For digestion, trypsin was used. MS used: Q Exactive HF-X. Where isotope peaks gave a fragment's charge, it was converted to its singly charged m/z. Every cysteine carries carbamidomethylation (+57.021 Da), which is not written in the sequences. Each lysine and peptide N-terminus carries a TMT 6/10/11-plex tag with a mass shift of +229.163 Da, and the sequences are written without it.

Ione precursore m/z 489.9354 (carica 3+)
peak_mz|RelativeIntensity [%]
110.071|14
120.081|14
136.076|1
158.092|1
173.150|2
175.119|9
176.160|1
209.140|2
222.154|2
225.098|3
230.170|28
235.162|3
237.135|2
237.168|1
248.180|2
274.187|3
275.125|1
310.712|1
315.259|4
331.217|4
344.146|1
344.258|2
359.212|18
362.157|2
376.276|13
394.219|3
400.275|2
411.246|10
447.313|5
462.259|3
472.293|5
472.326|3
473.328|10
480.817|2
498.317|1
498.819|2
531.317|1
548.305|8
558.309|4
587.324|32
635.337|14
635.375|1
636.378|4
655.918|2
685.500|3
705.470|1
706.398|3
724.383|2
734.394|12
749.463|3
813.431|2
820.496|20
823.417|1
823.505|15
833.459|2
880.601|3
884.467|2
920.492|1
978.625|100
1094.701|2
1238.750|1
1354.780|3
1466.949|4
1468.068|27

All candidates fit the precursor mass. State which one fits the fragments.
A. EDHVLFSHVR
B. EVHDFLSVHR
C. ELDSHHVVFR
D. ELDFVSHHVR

Best fit: D

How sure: firm, 99%
Fragment assignments: 587.32 [b3], 230.17 [cleaved tag], 359.21 [b1], 635.34 [y5], 120.08 [Imm-F], 110.07 [Imm-H], 734.39 [b4], 411.25 [y3], 175.12 [y1], 548.31 [y4], 472.29 [b2], 331.22 [a1], 394.22 [y3-NH3], 274.19 [y2], 706.40 [a4], 362.16 [internal-SHH], 833.46 [b5], 920.49 [b6], 158.09 [y1-NH3], 344.15 [internal-SHH-H2O]